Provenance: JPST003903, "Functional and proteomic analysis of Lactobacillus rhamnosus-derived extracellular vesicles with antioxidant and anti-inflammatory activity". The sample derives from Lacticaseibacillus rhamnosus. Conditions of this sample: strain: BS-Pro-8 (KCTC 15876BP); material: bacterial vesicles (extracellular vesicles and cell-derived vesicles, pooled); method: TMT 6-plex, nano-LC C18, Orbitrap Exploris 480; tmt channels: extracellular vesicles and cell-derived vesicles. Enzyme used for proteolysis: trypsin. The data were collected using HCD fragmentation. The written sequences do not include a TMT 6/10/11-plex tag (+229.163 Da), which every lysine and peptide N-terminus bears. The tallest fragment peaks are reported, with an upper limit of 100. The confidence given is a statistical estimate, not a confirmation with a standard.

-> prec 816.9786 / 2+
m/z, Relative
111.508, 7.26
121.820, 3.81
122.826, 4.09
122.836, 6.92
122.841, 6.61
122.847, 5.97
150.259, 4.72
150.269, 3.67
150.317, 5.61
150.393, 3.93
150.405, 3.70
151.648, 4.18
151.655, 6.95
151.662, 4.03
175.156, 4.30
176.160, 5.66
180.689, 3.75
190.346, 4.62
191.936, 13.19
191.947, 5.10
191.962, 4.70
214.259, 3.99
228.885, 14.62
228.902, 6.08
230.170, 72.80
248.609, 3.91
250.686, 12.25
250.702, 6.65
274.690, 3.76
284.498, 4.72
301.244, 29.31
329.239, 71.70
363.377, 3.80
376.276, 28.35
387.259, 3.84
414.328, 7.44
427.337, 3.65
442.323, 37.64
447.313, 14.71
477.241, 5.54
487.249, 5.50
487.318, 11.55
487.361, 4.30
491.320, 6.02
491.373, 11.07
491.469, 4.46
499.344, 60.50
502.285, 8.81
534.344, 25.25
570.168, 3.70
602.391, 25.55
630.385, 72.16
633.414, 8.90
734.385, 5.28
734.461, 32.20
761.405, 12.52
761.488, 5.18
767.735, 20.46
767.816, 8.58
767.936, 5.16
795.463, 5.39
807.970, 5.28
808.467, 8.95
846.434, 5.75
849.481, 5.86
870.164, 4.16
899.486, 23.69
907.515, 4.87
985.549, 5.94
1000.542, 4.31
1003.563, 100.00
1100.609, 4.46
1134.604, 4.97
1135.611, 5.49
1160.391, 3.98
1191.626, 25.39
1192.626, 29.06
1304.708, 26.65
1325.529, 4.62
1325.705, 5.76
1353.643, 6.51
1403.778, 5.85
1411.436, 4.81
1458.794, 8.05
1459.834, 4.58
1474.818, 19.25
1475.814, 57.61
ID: VIGMPGDTVSAK
Estimated probability: 99%
Molecular formula: C66[13C]8H127N15[15N]2O21S | Monoisotopic mass: 1631.9322 Da | Cleavages seen: 10 of 11 | Precursor neutral mass: 1631.943 Da | Order not shown by the fragments: P5-G6
Fragment assignments: {"1003.563": "y8", "230.170": "tag ion", "630.385": "b4", "329.239": "b1", "499.344": "b3", "442.323": "b2", "734.461": "y5", "301.244": "a1", "1192.626": "y10 iso1", "376.276": "y1", "1304.708": "y11", "602.391": "a4", "1191.626": "y10", "534.344": "y3", "899.486": "b7", "447.313": "y2", "808.467": "p-NH3++", "633.414": "y4", "502.285": "y8++", "414.328": "a2", "985.549": "y8-H2O", "849.481": "y6", "1135.611": "y9 iso1", "807.970": "p-H2O++", "1134.604": "y9", "1000.542": "b8"}